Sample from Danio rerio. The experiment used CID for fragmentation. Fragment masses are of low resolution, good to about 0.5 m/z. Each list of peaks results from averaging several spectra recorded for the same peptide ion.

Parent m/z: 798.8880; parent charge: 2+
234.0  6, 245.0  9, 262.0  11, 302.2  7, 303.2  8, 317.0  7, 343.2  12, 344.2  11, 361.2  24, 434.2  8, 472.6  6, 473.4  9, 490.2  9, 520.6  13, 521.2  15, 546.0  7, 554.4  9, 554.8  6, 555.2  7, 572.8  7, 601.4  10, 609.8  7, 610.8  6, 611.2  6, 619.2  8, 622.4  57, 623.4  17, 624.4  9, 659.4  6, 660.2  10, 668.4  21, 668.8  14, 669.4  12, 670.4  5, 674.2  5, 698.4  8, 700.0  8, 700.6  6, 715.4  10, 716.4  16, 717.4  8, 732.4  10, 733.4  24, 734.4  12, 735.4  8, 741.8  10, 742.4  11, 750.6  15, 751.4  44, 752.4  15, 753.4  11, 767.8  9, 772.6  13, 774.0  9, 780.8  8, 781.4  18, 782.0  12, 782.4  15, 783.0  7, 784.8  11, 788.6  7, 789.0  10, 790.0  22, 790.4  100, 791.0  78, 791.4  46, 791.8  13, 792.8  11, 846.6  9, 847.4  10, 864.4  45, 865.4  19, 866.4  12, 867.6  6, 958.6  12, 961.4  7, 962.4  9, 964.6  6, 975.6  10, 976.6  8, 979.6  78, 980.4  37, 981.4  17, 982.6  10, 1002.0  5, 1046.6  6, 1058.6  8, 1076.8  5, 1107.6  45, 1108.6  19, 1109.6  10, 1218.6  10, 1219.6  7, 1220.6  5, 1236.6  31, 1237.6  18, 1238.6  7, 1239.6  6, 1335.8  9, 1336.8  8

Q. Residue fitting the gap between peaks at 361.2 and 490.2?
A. The gap equals 129.0 and corresponds to glutamate (E), which has a residue mass of 129.0.

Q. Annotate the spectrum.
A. 303.2 [y3]; 434.2 [y4]; 521.2 [y5]; 622.4 [y6]; 751.4 [y7]; 864.4 [y8]; 979.6 [y9]; 1107.6 [y10]; 554.4 [y10++]; 1236.6 [y11]; 1335.8 [y12]; 668.4 [y12++]; 361.2 [b3]; 490.2 [b4]; 733.4 [b6]; 975.6 [b8]; 847.4 [y8-NH3]; 961.4 [y9-H2O]; 1218.6 [y11-H2O]; 659.4 [y12-H2O++]; 343.2 [b3-H2O]; 601.4 [b5-NH3]; 715.4 [b6-H2O]; 716.4 [b6-NH3]; 1058.6 [b9-H2O]; 790.0 [p-H2O++]; 623.4 [y6 13C]; 717.4 [b6-NH3 13C]; 752.4 [y7 13C]; 865.4 [y8 13C]; 976.6 [b8 13C]; 980.4 [y9 13C]; 1108.6 [y10 13C]; 1237.6 [y11 13C]; 1336.8 [y12 13C]

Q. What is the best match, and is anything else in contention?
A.
#1 NFVEKDLETSMAGR: 99%

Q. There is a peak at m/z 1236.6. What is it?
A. That peak, m/z 1236.6, is y11: the last 11 residues (EKDLETSMAGR), charge 1+.